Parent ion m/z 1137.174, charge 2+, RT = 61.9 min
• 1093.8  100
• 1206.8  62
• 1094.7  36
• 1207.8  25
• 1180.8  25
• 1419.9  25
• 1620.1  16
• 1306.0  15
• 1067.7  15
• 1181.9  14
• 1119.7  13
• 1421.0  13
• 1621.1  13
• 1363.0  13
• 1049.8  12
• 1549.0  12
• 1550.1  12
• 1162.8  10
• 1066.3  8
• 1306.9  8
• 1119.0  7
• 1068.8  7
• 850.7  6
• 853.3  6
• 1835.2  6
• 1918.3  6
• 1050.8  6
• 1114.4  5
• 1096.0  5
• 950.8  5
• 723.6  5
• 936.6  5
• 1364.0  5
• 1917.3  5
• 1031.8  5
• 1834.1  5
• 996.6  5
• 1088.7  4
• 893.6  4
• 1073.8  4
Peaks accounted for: y9 (996.6), y10 +P (1093.8), y11 +L (1206.8), y12 +V (1306.0), y13 +G (1363.0), y14 +G (1419.9), y15 +Q[+0.9840] (1549.0), y16 +A (1620.1), y18 +TI (1834.1), b12 (1067.7), b13 +L (1180.8), b20 (1917.3), b10-18 (893.6), b11-18 (950.8), b12-18 (1049.8), b13-18 (1162.8), b12 13C (1068.8), y10 13C (1094.7), b13 13C (1181.9), y11 13C (1207.8), y12 13C (1306.9), y13 13C (1364.0), y14 13C (1421.0), y15 13C (1550.1), y16 13C (1621.1), y18 13C (1835.2), b20 13C (1918.3)
Best match: LLGGVTIAQ[+0.9840]GGVLPNIQ[+0.9840]AVLLPK (confidence 0.50); alternatively LLGGVTIAQ[+0.9840]GGVLPN[+0.9840]IQAVLLPK (confidence 0.35)

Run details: The sample under study is from Homo sapiens. Experimental condition: strain: HEK293T; material: cells; treatment: bait: MALAT1-targeting guide RNA; method: CARPID proximity labelling, LC-MS/MS. Cleavage enzyme: trypsin. Expect fragment mass errors of up to 0.5 m/z.